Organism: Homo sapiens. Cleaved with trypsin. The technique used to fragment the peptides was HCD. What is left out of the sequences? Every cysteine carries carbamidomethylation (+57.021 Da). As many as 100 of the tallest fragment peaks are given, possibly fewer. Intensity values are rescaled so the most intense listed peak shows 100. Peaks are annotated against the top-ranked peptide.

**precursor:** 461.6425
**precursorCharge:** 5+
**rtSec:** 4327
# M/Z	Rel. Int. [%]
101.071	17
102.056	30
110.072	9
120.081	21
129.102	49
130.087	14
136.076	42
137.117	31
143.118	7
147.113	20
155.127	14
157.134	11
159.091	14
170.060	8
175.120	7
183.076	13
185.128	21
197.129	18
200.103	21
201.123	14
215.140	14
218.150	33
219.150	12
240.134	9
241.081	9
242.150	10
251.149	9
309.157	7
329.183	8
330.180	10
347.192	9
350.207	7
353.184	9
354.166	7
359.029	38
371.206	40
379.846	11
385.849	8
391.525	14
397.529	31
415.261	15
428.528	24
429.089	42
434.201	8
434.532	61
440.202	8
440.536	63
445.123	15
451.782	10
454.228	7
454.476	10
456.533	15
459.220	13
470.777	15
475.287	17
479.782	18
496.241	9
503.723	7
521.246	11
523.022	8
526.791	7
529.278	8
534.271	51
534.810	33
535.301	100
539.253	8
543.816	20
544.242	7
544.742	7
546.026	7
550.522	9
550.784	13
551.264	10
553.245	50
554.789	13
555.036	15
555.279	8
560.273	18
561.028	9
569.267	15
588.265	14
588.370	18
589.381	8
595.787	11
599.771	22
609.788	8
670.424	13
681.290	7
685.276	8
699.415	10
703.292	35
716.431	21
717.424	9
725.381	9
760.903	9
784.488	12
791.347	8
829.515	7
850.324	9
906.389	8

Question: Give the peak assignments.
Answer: {"535.301": "y13^3", "553.245": "b9^2", "129.102": "y1-H2O", "218.150": "y2", "534.810": "y9-H2O^2", "102.056": "imm. E", "200.103": "b2", "716.431": "y6", "543.816": "y9^2", "147.113": "y1", "479.782": "y8^2", "588.370": "y5", "475.287": "y4", "101.071": "imm. Q", "470.777": "y8-H2O^2", "415.261": "y7^2", "201.123": "y2-NH3", "130.087": "y1-NH3", "183.076": "b2-NH3", "347.192": "y3", "609.788": "b10^2", "329.183": "y3-H2O", "544.742": "b9-H2O^2 isotope", "829.515": "y7", "544.242": "b9-H2O^2", "350.207": "y6-NH3^2"}

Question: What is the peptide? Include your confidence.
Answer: AQKDEEKM[+15.9949]EIQEIQLKEAK
Match probability: 99%

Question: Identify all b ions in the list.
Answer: b2, b9 and b10.

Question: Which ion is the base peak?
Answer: m/z 535.301 = y13^3; the last 13 residues (KMEIQEIQLKEAK), charge 3+.

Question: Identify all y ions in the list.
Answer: y1, y2, y3, y4, y5, y6, y7, y8, y9 and y13.

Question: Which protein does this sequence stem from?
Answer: Tropomyosin alpha-1 chain (TPM1, P09493), residues 134 to 152.